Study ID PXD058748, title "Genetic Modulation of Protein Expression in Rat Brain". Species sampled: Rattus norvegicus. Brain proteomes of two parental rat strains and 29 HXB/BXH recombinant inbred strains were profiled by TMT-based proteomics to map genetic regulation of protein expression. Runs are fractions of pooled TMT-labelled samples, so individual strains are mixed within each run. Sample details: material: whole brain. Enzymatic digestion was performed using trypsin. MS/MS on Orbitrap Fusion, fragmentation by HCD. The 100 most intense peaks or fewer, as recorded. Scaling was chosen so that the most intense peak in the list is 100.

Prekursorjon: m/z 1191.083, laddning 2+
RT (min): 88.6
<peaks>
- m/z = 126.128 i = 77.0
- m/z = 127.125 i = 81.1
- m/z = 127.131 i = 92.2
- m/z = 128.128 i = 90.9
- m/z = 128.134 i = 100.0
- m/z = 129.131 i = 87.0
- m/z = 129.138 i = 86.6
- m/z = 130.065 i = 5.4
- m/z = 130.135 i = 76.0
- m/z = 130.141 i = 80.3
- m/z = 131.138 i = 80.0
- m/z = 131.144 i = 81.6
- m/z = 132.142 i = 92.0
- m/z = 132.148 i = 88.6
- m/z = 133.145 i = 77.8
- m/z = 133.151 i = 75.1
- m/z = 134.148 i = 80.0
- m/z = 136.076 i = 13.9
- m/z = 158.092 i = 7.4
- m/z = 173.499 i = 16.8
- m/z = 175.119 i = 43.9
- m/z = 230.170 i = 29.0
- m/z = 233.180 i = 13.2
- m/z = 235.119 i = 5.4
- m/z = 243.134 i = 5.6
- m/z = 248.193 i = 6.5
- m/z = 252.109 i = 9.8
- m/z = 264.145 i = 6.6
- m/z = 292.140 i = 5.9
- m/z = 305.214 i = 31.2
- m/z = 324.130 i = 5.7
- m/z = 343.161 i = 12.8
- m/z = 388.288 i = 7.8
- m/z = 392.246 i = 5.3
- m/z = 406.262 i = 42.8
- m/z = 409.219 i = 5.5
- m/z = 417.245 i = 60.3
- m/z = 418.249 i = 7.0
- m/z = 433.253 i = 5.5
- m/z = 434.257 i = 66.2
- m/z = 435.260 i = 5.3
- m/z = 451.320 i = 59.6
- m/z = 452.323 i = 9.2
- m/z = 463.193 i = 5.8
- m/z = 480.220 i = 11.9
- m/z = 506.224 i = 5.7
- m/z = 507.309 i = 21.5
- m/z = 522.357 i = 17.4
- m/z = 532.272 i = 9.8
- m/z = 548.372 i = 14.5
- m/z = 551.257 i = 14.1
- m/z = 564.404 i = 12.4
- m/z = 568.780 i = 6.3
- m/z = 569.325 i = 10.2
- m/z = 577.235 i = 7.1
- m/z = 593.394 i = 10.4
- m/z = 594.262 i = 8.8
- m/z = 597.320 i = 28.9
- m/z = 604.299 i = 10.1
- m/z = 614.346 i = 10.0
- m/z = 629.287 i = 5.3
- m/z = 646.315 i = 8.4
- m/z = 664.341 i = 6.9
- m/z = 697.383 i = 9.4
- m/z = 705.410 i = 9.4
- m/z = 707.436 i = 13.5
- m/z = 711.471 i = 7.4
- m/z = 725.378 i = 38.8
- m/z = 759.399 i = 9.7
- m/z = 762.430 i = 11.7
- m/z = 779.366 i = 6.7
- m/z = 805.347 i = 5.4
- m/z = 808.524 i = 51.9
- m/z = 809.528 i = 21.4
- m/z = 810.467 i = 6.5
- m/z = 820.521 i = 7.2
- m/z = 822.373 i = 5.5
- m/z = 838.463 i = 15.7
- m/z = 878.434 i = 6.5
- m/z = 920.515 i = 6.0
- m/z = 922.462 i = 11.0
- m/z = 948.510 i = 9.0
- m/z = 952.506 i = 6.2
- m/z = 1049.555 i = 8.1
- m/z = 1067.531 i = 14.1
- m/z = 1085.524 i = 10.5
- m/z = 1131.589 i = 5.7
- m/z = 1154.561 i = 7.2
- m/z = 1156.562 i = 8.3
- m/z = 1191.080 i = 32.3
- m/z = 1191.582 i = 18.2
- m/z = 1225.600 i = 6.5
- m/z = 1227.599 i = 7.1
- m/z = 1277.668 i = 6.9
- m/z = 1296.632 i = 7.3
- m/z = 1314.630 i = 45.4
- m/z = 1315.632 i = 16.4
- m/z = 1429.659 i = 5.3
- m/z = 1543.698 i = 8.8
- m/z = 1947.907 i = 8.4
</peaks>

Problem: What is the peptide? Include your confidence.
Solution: [TMTpro]-EYQLNDSAAYYLNDLER
How sure: very high

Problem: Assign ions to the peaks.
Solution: 128.134 (tag reporter), 127.131 (tag reporter), 132.142 (tag reporter), 128.128 (tag reporter), 132.148 (tag reporter), 129.131 (tag reporter), 129.138 (tag reporter), 131.144 (tag reporter), 127.125 (tag reporter), 130.141 (tag reporter), 131.138 (tag reporter), 134.148 (tag reporter), 133.145 (tag reporter), 126.128 (tag reporter), 130.135 (tag reporter), 133.151 (tag reporter), 434.257 (b1), 417.245 (y3), 1314.630 (y11), 175.119 (y1), 406.262 (a1), 725.378 (b3), 1191.080 (prec++), 305.214 (intact tag), 597.320 (b2), 1191.582 (prec++ M+1), 1315.632 (y11 M+1), 838.463 (b4), 1067.531 (b6), 136.076 (immonium Y), 343.161 (int LND), 922.462 (y7), 1085.524 (y8), 569.325 (a2), 532.272 (y4), 759.399 (y6), 697.383 (a3), 1543.698 (y13), 1947.907 (y16), 646.315 (y5), 1156.562 (y9), 158.092 (y1-NH3), 1296.632 (b9), 1154.561 (b7), 1227.599 (y10), 418.249 (y3 M+1), 1225.600 (b8), 810.467 (a4), 952.506 (b5), 506.224 (int YLND), 243.134 (int LE), 1429.659 (y12), 629.287 (y5-NH3), 435.260 (b1 M+1)